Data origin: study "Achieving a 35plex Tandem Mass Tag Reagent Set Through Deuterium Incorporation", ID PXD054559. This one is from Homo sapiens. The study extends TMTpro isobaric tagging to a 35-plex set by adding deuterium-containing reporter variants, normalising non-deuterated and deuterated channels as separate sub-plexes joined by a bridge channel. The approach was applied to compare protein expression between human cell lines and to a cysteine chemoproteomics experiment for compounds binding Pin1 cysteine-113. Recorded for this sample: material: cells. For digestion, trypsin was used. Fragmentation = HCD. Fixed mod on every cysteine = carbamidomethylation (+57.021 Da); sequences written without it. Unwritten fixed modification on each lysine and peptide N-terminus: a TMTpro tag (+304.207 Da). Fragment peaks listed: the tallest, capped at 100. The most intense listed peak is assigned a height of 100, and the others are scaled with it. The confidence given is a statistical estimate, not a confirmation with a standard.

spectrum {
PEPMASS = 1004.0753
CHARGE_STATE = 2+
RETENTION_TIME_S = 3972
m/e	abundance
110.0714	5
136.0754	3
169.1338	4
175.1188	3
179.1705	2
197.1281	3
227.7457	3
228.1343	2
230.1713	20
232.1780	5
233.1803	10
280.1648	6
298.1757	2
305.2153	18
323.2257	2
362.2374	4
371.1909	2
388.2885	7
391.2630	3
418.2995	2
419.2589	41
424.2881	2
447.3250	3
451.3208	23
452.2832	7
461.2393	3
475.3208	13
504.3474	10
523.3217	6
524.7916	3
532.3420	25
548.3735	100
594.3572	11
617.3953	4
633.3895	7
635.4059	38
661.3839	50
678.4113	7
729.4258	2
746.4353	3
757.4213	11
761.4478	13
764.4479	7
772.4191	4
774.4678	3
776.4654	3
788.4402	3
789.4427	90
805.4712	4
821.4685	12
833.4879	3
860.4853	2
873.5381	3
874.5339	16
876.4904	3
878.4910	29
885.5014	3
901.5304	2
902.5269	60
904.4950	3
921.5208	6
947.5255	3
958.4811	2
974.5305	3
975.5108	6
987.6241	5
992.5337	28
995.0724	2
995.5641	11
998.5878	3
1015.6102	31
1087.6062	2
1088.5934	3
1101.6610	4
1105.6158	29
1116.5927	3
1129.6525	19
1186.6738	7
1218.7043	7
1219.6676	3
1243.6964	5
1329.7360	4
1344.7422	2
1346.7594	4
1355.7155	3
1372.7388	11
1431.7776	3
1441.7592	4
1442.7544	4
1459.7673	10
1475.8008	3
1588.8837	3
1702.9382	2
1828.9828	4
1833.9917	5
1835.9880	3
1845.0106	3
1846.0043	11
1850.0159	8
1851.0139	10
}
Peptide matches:
  NLEQILNGGESPK	very high
Formula: C75[13C]14H149N19[15N]4O28; Calculated monoisotopic mass: 2006.1293 Da; Mass error: +3.3 ppm; Share of listed intensity explained: 76%; Cleavages seen: 12 of 12; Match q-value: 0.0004; Protein: Striatin-3 (STRN3, Q13033); Location: 219-231; Taxon: Homo sapiens
Labelled peaks:
m/z 228.1343: internal LN
m/z 305.2153: whole tag
m/z 371.1909: internal LEQ
m/z 391.2630: a1
m/z 419.2589: b1
m/z 451.3208: y1
m/z 504.3474: a2
m/z 532.3420: b2
m/z 548.3735: y2
m/z 617.3953: y3-H2O
m/z 633.3895: a3
m/z 635.4059: y3
m/z 661.3839: b3
m/z 746.4353: y4-H2O
m/z 761.4478: a4
m/z 764.4479: y4
m/z 772.4191: b4-NH3
m/z 789.4427: b4
m/z 821.4685: y5
m/z 860.4853: y6-H2O
m/z 874.5339: a5
m/z 878.4910: y6
m/z 885.5014: b5-NH3
m/z 902.5269: b5
m/z 974.5305: y7-H2O
m/z 975.5108: y7-NH3
m/z 992.5337: y7
m/z 995.0724: parent-H2O++
m/z 995.5641: parent-NH3++
m/z 998.5878: b6-NH3
m/z 1015.6102: b6
m/z 1087.6062: y8-H2O
m/z 1088.5934: y8-NH3
m/z 1101.6610: a7
m/z 1105.6158: y8
m/z 1129.6525: b7
m/z 1186.6738: b8
m/z 1218.7043: y9
m/z 1243.6964: b9
m/z 1329.7360: y10-NH3
m/z 1344.7422: a10
m/z 1346.7594: y10
m/z 1355.7155: b10-NH3
m/z 1372.7388: b10
m/z 1431.7776: a11
m/z 1441.7592: b11-H2O
m/z 1442.7544: b11-NH3
m/z 1459.7673: b11
m/z 1475.8008: y11
m/z 1588.8837: y12